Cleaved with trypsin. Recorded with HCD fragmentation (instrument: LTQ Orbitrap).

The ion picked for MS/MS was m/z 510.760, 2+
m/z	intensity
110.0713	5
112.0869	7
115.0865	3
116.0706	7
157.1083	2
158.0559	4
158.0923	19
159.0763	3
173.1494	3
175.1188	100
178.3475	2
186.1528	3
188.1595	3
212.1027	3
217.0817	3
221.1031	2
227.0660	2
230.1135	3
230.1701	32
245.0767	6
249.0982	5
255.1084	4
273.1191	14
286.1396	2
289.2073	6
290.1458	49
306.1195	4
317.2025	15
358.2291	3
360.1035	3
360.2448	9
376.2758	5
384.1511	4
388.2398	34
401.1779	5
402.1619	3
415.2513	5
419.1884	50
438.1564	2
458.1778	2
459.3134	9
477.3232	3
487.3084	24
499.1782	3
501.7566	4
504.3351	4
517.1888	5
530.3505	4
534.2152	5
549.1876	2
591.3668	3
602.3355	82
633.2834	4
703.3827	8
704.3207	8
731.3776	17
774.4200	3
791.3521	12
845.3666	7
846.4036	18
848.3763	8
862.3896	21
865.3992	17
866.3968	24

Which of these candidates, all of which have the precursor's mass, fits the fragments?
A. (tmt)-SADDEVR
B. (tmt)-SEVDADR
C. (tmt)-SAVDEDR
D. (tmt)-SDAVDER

C fits best.

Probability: 99%
Ion assignments: 175.1188 y1 | 602.3355 b4 | 419.1884 y3 | 290.1458 y2 | 388.2398 b2 | 230.1701 intact tag | 487.3084 b3 | 158.0923 y1-NH3 | 846.4036 b6 | 731.3776 b5 | 317.2025 b1 | 273.1191 y2-NH3 | 459.3134 a3 | 360.2448 a2 | 704.3207 y6 | 703.3827 a5 | 112.0869 R-NH3 immonium | 245.0767 int. DE | 289.2073 a1 | 401.1779 y3-H2O | 517.1888 y4-NH3 | 534.2152 y4 | 633.2834 y5 | 501.7566 precursor-H2O^2 | 402.1619 y3-NH3 | 360.1035 int. DED | 217.0817 int. DE-CO | 227.0660 int. DE-H2O | 157.1083 y1-H2O | 286.1396 int. AVD